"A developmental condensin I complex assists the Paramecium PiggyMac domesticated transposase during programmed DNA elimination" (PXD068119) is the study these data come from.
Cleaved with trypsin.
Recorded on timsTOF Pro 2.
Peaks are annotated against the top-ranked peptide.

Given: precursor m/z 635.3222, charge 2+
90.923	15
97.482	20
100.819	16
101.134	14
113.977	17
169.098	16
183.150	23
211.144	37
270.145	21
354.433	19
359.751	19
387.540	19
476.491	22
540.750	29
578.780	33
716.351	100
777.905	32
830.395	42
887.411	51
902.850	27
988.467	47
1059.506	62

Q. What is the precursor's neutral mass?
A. The expression (m/z − 1.00728) × 2 evaluates to 1268.630 Da.

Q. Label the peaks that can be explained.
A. 169.098 [internal PA], 183.150 [a2], 211.144 [b2], 270.145 [internal PAT], 578.780 [y11 2+], 716.351 [y6], 830.395 [y7], 887.411 [y8], 988.467 [y9], 1059.506 [y10]

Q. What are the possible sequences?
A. LPATGNPC[Carbamidomethyl]GVQR
Conf.: secure
Runners-up: none

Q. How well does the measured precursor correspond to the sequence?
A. Theory gives m/z 635.3221; the error is then +0.2 ppm.

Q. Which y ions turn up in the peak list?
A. y6, y7, y8, y9, y10 and y11.

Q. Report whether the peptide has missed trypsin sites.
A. Zero.